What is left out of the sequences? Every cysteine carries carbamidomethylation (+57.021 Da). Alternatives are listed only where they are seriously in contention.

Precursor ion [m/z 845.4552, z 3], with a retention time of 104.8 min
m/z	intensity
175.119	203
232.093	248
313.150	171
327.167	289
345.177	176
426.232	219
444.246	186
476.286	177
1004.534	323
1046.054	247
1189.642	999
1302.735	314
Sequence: VSGSIVFDGQELLGKTDAQLSTIR
Probability correct: 90%
Mods: none; Formula: C110H184N30O38; Precursor mass error: +2.0 ppm; Backbone bonds with an ion: 6 of 23; Neutral mass: 2533.344 Da
Interpreted peaks: [(175.119, "y1"), (476.286, "y4"), (1004.534, "y9"), (1189.642, "y11"), (1302.735, "y12"), (1046.054, "y19(2+)"), (444.246, "b5"), (313.150, "b4-H2O"), (426.232, "b5-H2O"), (232.093, "int SGS"), (327.167, "int KTD-H2O"), (345.177, "int KTD")]

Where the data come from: The biological source of the sample is Microbacterium sp. Sample details: strain: Viu2A. The proteins were cleaved with trypsin. What were the spectra measured on? Q Exactive HF.